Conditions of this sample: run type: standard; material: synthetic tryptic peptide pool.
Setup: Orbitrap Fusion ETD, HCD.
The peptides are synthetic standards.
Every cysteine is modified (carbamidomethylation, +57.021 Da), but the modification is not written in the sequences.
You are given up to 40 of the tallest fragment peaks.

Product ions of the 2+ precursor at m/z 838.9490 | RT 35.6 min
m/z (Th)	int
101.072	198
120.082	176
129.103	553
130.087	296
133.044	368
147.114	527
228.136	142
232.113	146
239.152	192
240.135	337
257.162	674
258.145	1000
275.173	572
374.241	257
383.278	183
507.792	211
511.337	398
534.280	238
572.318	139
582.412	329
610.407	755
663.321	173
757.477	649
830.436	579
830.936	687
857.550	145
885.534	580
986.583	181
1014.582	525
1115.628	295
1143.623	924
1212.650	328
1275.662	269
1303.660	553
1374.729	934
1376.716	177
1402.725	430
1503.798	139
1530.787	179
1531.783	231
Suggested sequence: RLLQVFQEECVQK
Match probability: 0.99
Modifications: only the fixed ones; Share of listed intensity explained: 92%; Cleavages seen: 10 of 12; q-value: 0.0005
Marked peaks: 147.114 y1+ | 275.173 y2+ | 374.241 y3+ | 534.280 y4+ | 663.321 y5+ | 383.278 b3+ | 511.337 b4+ | 610.407 b5+ | 757.477 b6+ | 885.534 b7+ | 1014.582 b8+ | 507.792 b8++ | 1143.623 b9+ | 572.318 b9++ | 1303.660 b10+ | 1402.725 b11+ | 1530.787 b12+ | 129.103 y1-H2O+ | 130.087 y1-NH3+ | 257.162 y2-H2O+ | 258.145 y2-NH3+ | 582.412 a5+ | 857.550 a7+ | 986.583 a8+ | 1115.628 a9+ | 1275.662 a10+ | 1374.729 a11+ | 830.436 prec-NH3++ | 228.136 internal-QV | 101.072 imm(Q) | 120.082 imm(F) | 133.044 imm(C(cam)) | 830.936 prec-NH3++ iso1 | 1531.783 b12+ iso1